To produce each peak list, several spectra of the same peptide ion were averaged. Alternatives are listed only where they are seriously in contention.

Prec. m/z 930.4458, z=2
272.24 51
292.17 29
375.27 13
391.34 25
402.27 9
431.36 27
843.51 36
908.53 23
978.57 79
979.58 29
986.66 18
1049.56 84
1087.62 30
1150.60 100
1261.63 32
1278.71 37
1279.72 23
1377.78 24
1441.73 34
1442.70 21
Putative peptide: LASFYQTAAAEM[Oxidation]ENAVK [0.90]
Elemental formula: C81H126N20O28S
Calculated mass: 1858.8771 Da
Stretches of unproven order: L1-S3, A9-E13, N14-K17
Labelled peaks:
b3: 272.24
a4: 391.34
b4-NH3: 402.27
y4: 431.36
y9: 978.57
y9 isotope: 979.58
y10: 1049.56
y11: 1150.60
y12-NH3: 1261.63
y12: 1278.71
y12 isotope: 1279.72
y13: 1441.73
y13 isotope: 1442.70

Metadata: The material is from Zea mays. Fragmentation technique: HCD. Fragment masses are of low resolution, good to about 0.5 m/z.